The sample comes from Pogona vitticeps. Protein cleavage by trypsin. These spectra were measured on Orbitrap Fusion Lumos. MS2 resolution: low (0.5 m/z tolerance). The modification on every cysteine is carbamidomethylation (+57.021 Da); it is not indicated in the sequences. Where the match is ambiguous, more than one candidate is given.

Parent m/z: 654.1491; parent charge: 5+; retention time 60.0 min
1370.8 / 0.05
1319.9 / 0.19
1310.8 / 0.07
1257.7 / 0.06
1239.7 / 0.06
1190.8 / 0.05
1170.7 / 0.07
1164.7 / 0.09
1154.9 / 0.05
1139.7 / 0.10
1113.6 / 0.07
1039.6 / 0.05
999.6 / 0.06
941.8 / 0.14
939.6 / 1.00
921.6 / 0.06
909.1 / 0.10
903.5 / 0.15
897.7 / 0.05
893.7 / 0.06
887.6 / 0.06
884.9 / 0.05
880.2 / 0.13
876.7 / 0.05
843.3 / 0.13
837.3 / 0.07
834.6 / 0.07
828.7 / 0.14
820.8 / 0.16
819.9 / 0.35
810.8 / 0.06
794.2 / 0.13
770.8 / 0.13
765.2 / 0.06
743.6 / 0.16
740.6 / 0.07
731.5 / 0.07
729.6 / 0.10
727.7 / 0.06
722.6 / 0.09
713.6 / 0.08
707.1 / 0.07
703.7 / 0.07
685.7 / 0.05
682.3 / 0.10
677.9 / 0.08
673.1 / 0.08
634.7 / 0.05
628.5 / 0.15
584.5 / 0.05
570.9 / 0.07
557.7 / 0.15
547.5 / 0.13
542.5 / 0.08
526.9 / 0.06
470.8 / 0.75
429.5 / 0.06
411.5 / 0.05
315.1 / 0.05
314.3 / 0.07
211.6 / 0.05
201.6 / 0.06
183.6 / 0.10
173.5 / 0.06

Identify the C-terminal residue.
Arginine, R.

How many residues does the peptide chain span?
It contains 29 residues.

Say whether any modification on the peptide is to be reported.
No reportable modification.

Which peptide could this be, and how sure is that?
ISMPIPTFASLNLRETNLESIPVDTHSKR
Match probability: 99%

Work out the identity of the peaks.
* 314.3 = b3-H2O
* 429.5 = b4
* 526.9 = y9(2+)
* 542.5 = b5
* 628.5 = y5
* 722.6 = b7-H2O
* 740.6 = b7
* 743.6 = y6
* 770.8 = y20(3+)
* 794.2 = y21(3+)
* 843.3 = y22(3+)
* 887.6 = b8
* 921.6 = y8-H2O
* 939.6 = y8
* 941.8 = y16(2+)
* 1139.7 = y10
* 1164.7 = b21(2+)
* 1190.8 = y21(2+)
* 1370.8 = b25(2+)

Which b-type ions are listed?
b4, b5, b7, b8, b21 and b25.

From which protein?
Vimentin (VIM, A0A6J0UNM8), residues 410 to 438.

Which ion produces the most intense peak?
Ion: y8. m/z: 939.6. Corresponds to the last 8 residues (PVDTHSKR), charge 1+.